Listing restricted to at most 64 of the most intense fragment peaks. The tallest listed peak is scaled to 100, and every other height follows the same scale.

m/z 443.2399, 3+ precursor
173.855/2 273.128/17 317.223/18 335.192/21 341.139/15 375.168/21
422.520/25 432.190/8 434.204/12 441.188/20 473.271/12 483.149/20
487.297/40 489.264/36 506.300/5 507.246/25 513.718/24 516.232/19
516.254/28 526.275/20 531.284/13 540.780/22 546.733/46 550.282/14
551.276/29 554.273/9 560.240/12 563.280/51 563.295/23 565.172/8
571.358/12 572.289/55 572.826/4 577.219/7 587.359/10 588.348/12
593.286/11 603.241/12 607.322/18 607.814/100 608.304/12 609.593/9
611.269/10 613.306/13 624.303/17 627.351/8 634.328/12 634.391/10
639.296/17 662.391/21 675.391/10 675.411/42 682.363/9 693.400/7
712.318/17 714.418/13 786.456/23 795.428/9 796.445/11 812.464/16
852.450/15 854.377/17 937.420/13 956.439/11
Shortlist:
  LAEAMHAVTSGKL, fairly confident, 90%
Modifications: none | Formula: C57H98N16O18S | Error: +1.0 ppm | Share of listed intensity explained: 28% | Protein match: Aspartate aminotransferase (CHLRE_06g257950v5, A0A2K3DMH6) | Position in protein: 425-437 | Organism: Chlamydomonas reinhardtii | Residues whose order the peaks leave open: E3-M5, A7-S10, G11-L13
Fragment ions: 317.223 is y3; 487.297 is y5-H2O; 516.254 is b5; 563.295 is y11-H2O^2; 572.289 is y11^2; 607.814 is y12^2; 675.411 is y7; 795.428 is y8-NH3; 812.464 is y8

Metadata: Species sampled: Chlamydomonas reinhardtii. The sample: material: purified mitochondria; extract: immunoprecipitation eluate. Proteolysis: trypsin. Tandem mass spectra were obtained on Q Exactive.